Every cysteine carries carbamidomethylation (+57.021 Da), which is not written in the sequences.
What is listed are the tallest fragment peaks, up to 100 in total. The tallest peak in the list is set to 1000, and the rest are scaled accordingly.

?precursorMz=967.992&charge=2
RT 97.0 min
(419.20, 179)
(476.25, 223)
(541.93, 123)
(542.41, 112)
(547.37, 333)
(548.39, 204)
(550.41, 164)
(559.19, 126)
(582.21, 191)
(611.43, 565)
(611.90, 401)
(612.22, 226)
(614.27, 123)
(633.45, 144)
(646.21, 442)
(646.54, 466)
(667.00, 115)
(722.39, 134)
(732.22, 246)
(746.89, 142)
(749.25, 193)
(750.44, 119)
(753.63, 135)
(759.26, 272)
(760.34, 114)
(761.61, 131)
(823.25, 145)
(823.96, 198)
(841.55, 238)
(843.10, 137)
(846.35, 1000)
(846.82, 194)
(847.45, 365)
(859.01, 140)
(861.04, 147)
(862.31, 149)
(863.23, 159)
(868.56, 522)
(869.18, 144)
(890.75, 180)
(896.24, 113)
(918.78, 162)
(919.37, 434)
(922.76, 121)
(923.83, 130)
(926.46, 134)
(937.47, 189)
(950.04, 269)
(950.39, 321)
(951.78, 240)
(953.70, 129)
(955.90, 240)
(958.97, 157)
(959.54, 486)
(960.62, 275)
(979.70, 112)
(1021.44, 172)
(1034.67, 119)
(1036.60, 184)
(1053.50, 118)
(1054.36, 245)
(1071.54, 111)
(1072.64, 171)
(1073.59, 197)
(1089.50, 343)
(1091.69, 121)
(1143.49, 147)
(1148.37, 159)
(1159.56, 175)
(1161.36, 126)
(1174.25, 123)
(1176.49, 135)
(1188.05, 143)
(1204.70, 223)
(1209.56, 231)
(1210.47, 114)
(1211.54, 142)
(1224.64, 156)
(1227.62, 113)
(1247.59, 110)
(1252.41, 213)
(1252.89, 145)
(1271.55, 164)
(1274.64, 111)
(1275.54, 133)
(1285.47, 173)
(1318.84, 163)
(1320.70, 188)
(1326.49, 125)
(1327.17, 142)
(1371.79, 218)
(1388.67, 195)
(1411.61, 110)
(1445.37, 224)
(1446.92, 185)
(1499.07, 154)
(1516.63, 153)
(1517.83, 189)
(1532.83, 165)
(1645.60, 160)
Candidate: TSTLSGNDSLLSIVQM(+15.99)PR
How sure: very high
PTMs: oxidation on M16; Calculated monoisotopic mass: 1933.9779 Da; Explained intensity: 21%; Bond coverage: 7 of 17; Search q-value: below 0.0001; From protein: phosphoribosylaminoimidazole carboxylase (AB1Y20_005182, A0AB34J549); Position in protein: 490-507; Protein's organism: Prymnesium parvum; Observed mass: 1933.969 Da
Fragment matches:
| m/z | ion |
|---|---|
| 419.20 | y3 +M(+15.99)PR |
| 646.54 | y5 +VQ |
| 846.35 | y7 +SI |
| 1072.64 | y9 +LL |
| 1274.64 | y11 +DS |
| 1532.83 | y14 +SGN |
| 863.23 | b9 |
| 1089.50 | b11 +LL |
| 1176.49 | b12 +S |
| 1516.63 | b15 +IVQ |
| 1071.54 | b11-H2O |
| 1271.55 | b13-H2O |
| 547.37 | y4 or b6 |
| 759.26 | b8-NH3 or y6 |
| 1159.56 | y10 or b12-NH3 |
| 1388.67 | y12 or b14 |
| 958.97 | precursor-H2O^2+ |

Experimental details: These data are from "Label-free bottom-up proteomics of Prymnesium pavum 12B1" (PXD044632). In terms of species, the sample is from Prymnesium parvum. The sample: strain: 12B1; material: lyophilized cell pellet; extract: tryptic peptides (urea/SDS lysate). The enzyme used for digestion was trypsin. Measured on Orbitrap Fusion (CID). MS2 resolution: low (0.5 m/z tolerance).